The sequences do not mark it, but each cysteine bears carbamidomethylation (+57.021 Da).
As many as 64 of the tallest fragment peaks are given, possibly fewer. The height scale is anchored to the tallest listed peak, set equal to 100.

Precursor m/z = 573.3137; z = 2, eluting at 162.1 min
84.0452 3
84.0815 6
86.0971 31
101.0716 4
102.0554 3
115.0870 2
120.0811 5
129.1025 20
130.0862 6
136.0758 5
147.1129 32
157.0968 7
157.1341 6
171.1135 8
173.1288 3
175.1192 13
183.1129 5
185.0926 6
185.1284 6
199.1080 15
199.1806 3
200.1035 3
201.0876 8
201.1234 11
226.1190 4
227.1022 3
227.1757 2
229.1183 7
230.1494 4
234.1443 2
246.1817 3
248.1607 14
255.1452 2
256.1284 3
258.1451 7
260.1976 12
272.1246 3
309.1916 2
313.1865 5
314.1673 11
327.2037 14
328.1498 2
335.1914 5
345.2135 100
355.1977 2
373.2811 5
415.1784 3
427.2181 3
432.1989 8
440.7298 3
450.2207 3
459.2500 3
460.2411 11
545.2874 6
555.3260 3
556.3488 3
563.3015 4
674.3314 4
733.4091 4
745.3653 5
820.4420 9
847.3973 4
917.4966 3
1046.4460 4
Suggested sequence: LDPSAVLDTSK
P(correct): 0.99
Could also be: none
Intensity explained: 33%
Source protein: PROP1-like PPR domain-containing protein (LRPPRC, A0ABI7XU63)
Location: 750-760
Observed mass: 1144.613 Da
Order taken from the database: L1-D2, A5-V6
Explained peaks: 84.0815 is Imm-K-NH3, 86.0971 is Imm-L/I, 129.1025 is y1-H2O+, 130.0862 is y1-NH3+, 147.1129 is y1+, 201.1234 is a2+, 229.1183 is b2+, 234.1443 is y2+, 256.1284 is int PSA, 258.1451 is int SAV, 335.1914 is y3+, 355.1977 is int PSAV, 450.2207 is y4+, 459.2500 is y9++, 545.2874 is y5-H2O+, 563.3015 is y5+, 733.4091 is y7+, 820.4420 is y8+, 917.4966 is y9+

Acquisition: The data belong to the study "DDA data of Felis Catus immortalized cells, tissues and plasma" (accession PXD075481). The analysed material came from Felis catus. Conditions of this sample: material: brain tissue; health: healthy. Peptides were produced with trypsin as the protease. Note that the data were acquired on Q Exactive HF with HCD fragmentation.